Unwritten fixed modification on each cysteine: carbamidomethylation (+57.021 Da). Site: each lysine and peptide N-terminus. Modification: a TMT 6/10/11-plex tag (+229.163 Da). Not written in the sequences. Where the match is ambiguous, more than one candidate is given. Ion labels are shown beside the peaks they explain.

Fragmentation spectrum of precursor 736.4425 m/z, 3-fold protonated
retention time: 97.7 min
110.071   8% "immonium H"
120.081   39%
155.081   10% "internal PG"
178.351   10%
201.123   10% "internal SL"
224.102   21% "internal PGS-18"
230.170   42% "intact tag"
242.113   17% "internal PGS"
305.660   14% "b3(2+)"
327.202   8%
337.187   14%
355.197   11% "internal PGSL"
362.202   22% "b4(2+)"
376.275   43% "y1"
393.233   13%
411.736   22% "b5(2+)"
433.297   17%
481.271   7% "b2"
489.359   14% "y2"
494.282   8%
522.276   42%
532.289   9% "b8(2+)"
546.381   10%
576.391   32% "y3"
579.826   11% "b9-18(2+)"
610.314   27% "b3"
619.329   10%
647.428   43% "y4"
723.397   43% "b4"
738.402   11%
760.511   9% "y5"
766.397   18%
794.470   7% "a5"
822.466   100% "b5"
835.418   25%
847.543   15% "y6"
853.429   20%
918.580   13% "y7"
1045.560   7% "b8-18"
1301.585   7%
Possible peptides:
1. NHEIVPGSLIASIASLK (very strong)
Theoretical neutral mass: 2206.3091 Da
Share of listed intensity explained: 69%
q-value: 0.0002
Taxon: Homo sapiens
Residues the ladder does not order: N1-H2, P6-S8

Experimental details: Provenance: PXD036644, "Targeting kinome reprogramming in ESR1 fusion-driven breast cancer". Species in the dataset: Homo sapiens and Mus musculus. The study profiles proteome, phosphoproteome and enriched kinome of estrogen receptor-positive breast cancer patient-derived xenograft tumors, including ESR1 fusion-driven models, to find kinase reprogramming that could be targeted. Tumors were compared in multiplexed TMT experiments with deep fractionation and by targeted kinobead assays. The sample: material: patient-derived xenograft tumor; clinical group: ER-positive breast cancer; fraction: 04. The peptides come from proteins digested with trypsin. Which instrument and fragmentation? LTQ Orbitrap and HCD.